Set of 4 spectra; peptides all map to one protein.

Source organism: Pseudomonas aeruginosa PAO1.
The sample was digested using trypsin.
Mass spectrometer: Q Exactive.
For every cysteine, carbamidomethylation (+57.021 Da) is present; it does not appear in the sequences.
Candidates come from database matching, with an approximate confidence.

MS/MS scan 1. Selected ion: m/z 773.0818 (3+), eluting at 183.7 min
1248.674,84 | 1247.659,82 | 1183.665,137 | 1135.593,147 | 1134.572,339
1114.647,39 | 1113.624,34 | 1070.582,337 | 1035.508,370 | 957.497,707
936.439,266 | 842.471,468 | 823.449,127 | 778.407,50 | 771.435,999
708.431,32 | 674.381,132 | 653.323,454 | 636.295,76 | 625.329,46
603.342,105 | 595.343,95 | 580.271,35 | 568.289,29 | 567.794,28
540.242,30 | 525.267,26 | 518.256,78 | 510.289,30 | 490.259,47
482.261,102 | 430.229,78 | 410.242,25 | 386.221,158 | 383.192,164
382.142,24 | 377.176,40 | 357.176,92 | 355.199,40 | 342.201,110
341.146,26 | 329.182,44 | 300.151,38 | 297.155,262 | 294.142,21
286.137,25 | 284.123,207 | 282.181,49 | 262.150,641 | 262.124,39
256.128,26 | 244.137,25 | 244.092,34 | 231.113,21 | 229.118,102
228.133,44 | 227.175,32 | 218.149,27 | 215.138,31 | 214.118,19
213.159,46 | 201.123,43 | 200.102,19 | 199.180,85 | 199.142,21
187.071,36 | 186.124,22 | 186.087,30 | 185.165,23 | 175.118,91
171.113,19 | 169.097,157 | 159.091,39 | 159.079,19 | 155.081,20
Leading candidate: IGGEPAQPGEVVLLDAPALLDSR (99%)
Annotated peaks: 155.08 -> internal PG; 169.10 -> internal PA; 171.11 -> b2; 175.12 -> y1; 185.17 -> internal VL-CO; 187.07 -> internal GE; 199.14 -> internal VV; 199.18 -> internal LL-CO; 200.10 -> internal AQ; 201.12 -> internal EV-CO; 213.16 -> internal VL; 227.18 -> internal LL; 228.13 -> b3; 229.12 -> internal EV; 244.09 -> internal GGE; 244.14 -> y2-H2O; 262.15 -> y2; 282.18 -> internal PAL; 284.12 -> internal GEP; 286.14 -> internal GEV; 297.16 -> internal PAQ; 329.18 -> y6-NH3 2+; 341.15 -> internal GGEP; 342.20 -> internal LLD; 357.18 -> b4; 377.18 -> y3; 383.19 -> internal PGEV; 386.22 -> y7 2+; 482.26 -> internal PGEVV; 490.26 -> y4; 510.29 -> internal PALLD; 525.27 -> b6; 580.27 -> internal PAQPGE; 595.34 -> internal PGEVVL; 603.34 -> y5; 625.33 -> a7; 636.30 -> b7-NH3; 653.32 -> b7; 674.38 -> y6; 771.44 -> y7; 842.47 -> y8; 936.44 -> b10; 957.50 -> y9; 1035.51 -> b11; 1070.58 -> y10; 1134.57 -> b12; 1183.67 -> y11; 1247.66 -> b13

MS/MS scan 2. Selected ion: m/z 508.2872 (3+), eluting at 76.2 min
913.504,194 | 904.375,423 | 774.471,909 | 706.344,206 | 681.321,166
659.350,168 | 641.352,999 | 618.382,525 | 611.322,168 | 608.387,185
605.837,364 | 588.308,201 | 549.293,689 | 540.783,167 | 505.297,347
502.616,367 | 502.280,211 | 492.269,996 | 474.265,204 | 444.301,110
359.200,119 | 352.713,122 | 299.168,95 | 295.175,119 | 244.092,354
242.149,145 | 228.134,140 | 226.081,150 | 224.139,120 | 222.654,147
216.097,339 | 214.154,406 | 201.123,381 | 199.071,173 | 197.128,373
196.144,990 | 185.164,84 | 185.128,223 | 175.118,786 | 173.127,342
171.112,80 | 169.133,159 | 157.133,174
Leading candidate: QIALNPAQQDLRR (99%)
Annotated peaks: 157.13 -> internal IA-CO; 175.12 -> y1; 185.13 -> internal IA; 214.15 -> a2; 216.10 -> internal QD-CO; 222.65 -> y3 2+; 224.14 -> b2-H2O; 228.13 -> internal LN; 242.15 -> b2; 244.09 -> internal QD; 295.18 -> b3-H2O; 299.17 -> internal ALN; 444.30 -> y3; 492.27 -> y8 2+; 502.28 -> precursor-H2O 3+; 502.62 -> precursor-NH3 3+; 540.78 -> y9-NH3 2+; 549.29 -> y9 2+; 605.84 -> y10 2+; 641.35 -> y11 2+

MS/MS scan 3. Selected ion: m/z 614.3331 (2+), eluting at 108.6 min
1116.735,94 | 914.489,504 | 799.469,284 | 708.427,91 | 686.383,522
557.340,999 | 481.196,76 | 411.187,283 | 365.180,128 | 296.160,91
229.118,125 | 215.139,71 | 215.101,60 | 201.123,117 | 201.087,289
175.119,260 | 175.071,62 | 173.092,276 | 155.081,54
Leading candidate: EALDIEPTLAR (99%)
Annotated peaks: 173.09 -> a2; 175.12 -> y1; 201.09 -> b2; 201.12 -> internal LD-CO; 215.14 -> internal TL; 229.12 -> internal LD; 296.16 -> b3-H2O; 411.19 -> b4-H2O; 557.34 -> y5; 686.38 -> y6; 799.47 -> y7; 914.49 -> y8

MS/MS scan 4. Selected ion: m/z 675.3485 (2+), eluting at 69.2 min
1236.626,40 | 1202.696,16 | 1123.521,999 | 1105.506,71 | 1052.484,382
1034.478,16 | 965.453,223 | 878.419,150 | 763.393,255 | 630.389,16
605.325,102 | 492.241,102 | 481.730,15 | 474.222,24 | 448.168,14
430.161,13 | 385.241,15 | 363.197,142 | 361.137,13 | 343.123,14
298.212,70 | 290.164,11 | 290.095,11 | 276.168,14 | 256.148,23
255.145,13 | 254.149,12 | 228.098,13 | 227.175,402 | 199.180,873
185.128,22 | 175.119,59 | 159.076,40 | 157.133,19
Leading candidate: LIASSDSALESTR (99%)
Annotated peaks: 157.13 -> internal IA-CO; 159.08 -> internal AS; 175.12 -> y1; 185.13 -> internal IA; 199.18 -> a2; 227.18 -> b2; 276.17 -> y2; 290.10 -> internal SSD; 298.21 -> b3; 361.14 -> internal ASSD; 363.20 -> y3; 385.24 -> b4; 492.24 -> y4; 605.33 -> y5; 763.39 -> y7; 878.42 -> y8; 965.45 -> y9; 1034.48 -> y10-H2O; 1052.48 -> y10; 1105.51 -> y11-H2O; 1123.52 -> y11

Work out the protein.
PslE (pslE, Q9I1N4).

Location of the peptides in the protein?
LIASSDSALESTR (263-275), QIALNPAQQDLRR (290-302), EALDIEPTLAR (395-405), IGGEPAQPGEVVLLDAPALLDSR (573-595).

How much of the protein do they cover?
60 of 662 residues (9%).